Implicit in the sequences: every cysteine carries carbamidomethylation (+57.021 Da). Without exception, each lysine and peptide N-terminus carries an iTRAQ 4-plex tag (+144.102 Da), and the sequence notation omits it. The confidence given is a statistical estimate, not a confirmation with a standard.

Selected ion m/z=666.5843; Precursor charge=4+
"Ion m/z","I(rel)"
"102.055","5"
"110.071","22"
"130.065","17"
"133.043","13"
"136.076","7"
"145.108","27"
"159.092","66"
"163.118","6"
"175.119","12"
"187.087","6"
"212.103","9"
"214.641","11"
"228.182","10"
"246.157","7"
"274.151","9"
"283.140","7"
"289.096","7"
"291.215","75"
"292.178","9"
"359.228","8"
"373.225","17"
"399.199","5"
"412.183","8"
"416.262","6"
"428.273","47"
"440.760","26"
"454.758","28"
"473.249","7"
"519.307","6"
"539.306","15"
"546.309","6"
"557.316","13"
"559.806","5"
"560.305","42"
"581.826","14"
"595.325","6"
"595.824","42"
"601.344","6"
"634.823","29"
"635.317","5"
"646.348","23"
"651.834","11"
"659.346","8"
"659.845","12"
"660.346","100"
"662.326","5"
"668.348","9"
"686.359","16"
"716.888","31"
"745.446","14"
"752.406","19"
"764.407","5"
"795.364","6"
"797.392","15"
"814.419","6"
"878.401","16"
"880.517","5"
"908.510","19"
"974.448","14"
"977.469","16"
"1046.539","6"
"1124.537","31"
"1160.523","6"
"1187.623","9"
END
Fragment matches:
ion	m/z
y(1) +K	291.215
y(2) +H	428.273
y(2) 2+	214.641
y(3) +E	557.316
y(4) +E	686.359
y(5) +Q	814.419
y(6) +C	974.448
y(7) +W	1160.523
y(17) 3+	797.392
b(1) +E	274.151
b(3) +AQ	473.249
b(4) +K	745.446
b(4) 2+	373.225
b(5) +Y	908.510
b(5) 2+	454.758
b(7) 2+ +PN	560.305
b(8) 2+ +A	595.824
b(9) 2+ +E	660.346
b(10) 2+ +L	716.888
b(11) 2+ +A	752.406
y(3)-H2O	539.306
y(4)-H2O	668.348
y(5)-NH3 2+	399.199
b(9)-NH3 2+	651.834
a(1)	246.157
a(5)	880.517
parent-NH3 4+	662.326
int PN	212.103
int PNA	283.140
int CQ	289.096
int PNAE	412.183
imm(E)	102.055
imm(H)	110.071
imm(C(cam))	133.043
imm(Y)	136.076
imm(W)	159.092
whole tag	145.108
Top candidate: EAQKYPNAELAWCQEEHK [almost certain, 99%]
Formula: C109[13C]9H179N30[15N]3O35S | Matched intensity: 71% | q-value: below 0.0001 | Source protein: 2-oxoglutarate dehydrogenase complex component E1 (Ogdh, Q60597) | Location: 944-961 | Neutral mass: 2662.308 Da | Residues the ladder does not order: A2-Q3, P6-N7

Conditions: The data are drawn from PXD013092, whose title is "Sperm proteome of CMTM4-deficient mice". This one is from Mus musculus. Cleaved with trypsin. The measurements were made on Q Exactive.